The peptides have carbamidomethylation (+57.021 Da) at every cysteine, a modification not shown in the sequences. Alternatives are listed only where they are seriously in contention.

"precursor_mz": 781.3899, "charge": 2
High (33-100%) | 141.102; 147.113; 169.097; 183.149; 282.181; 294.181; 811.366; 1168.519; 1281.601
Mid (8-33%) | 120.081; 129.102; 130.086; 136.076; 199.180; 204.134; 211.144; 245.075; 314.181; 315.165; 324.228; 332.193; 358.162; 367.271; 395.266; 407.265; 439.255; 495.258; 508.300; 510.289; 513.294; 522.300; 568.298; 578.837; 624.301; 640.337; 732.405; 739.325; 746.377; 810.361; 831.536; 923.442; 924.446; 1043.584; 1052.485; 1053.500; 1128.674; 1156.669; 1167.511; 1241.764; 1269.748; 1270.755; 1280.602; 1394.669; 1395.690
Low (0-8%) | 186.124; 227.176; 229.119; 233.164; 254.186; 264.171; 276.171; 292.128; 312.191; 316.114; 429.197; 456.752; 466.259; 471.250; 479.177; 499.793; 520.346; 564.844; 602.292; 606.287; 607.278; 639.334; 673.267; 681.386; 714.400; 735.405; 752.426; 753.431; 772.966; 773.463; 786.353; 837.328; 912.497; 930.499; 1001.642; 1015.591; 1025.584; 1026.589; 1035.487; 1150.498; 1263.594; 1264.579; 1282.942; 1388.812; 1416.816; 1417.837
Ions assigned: 147.113 = y1 +K, 204.134 = y2 +G, 332.193 = y3 +Q, 495.258 = y4 +Y, 624.301 = y5 +E, 739.325 = y6 +D, 810.361 = y7 +A, 923.442 = y8 +I, 1052.485 = y9 +E, 1167.511 = y10 +D, 1280.602 = y11 +L, 169.097 = b2 +AP, 282.181 = b3 +I, 395.266 = b4 +L, 510.289 = b5 +D, 639.334 = b6 +E, 752.426 = b7 +I, 129.102 = y1-H2O, 130.086 = y1-NH3, 186.124 = y2-H2O, 314.181 = y3-H2O, 315.165 = y3-NH3, 606.287 = y5-H2O, 607.278 = y5-NH3, 1150.498 = y10-NH3, 264.171 = b3-H2O, 141.102 = a2, 254.186 = a3, 367.271 = a4, 316.114 = ADE internal, 324.228 = PIL internal, 358.162 = LDE internal, 429.197 = DEIA internal, 439.255 = PILD internal, 479.177 = ADEY internal, 568.298 = PILDE internal, 681.386 = PILDEI internal, 136.076 = Y immonium
Proposed sequence: APILDEIADEYQGK
Confidence: confident, 99%
Mods: none
Molecular formula: C69H108N16O25
Theoretical neutral mass: 1560.7672 Da
Mass error: -1.2 ppm
Share of listed intensity explained: 47%
Source protein: Thioredoxin 1 (trxA, P0AA27)
Location: 40-53
Specificity: one end was not made by the enzyme
Residues whose order the peaks leave open: A1-P2

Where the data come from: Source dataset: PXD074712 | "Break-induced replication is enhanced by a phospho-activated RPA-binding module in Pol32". Species listed for the study: Escherichia coli and Saccharomyces cerevisiae. Trx-Pol32 RBM kinase reactions were reduced with TCEP, alkylated with iodoacetamide, desalted, digested with trypsin, cleaned up on C18, with optional TiO2 phosphopeptide enrichment. nanoLC on PepMap Neo C18, Orbitrap Exploris 480 with FAIMS, DDA HCD. Recorded for this sample: material: recombinant Trx-Pol32 RBM (aa 248-264) fusion protein expressed in E. coli; treatment: in vitro kinase reaction with TAP-tagged Cdc7. Protein cleavage by trypsin. Instrument used: Orbitrap Exploris 480. Fragmentation used: HCD.